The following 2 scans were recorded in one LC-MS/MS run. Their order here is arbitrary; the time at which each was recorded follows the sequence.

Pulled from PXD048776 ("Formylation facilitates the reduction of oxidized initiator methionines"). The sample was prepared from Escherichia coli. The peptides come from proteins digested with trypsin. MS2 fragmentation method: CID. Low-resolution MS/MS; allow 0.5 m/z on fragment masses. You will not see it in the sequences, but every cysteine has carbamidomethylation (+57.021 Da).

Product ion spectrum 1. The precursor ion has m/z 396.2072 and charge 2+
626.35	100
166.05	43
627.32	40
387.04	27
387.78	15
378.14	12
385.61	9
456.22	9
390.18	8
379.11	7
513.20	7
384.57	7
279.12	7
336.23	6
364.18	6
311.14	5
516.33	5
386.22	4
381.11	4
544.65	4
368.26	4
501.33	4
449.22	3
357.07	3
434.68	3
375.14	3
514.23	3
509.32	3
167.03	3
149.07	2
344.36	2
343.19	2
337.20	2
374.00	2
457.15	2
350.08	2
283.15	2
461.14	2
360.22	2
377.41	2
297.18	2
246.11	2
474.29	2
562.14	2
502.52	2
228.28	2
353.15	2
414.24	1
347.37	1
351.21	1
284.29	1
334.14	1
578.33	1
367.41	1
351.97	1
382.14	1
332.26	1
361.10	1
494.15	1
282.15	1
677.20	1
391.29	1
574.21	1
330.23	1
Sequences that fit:
1. RGELGIM(ox), firm
Fragment annotation: 166.05 = y1+, 279.12 = y2+, 336.23 = y3+, 343.19 = b3+, 387.04 = p-H2O++, 449.22 = y4+, 456.22 = b4+, 457.15 = b4+ 13C, 513.20 = b5+, 514.23 = b5+ 13C, 626.35 = b6+, 627.32 = b6+ 13C
tR = 33.7 min

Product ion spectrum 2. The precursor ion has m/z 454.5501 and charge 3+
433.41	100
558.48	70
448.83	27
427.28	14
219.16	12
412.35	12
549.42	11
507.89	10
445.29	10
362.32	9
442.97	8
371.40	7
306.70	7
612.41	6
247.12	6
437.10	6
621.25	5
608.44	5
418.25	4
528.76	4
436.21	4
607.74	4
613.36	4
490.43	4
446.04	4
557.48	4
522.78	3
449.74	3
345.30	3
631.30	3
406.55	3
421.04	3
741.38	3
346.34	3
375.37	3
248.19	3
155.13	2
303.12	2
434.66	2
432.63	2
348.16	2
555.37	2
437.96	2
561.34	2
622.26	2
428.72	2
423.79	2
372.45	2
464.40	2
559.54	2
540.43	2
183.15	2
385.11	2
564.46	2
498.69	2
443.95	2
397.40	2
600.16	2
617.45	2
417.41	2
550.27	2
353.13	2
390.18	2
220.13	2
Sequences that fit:
1. M(ox)VTSADEGGLHTK, firm
Fragment annotation: 219.16 = a2+, 247.12 = b2+, 306.70 = y6++, 348.16 = b3+, 362.32 = y7-H2O++, 371.40 = y7++, 428.72 = y8++, 448.83 = p-H2O+++, 507.89 = y10++, 555.37 = y5+, 558.48 = y11++, 612.41 = y6+, 621.25 = b6+, 622.26 = b6+ 13C, 741.38 = y7+
tR = 21.3 min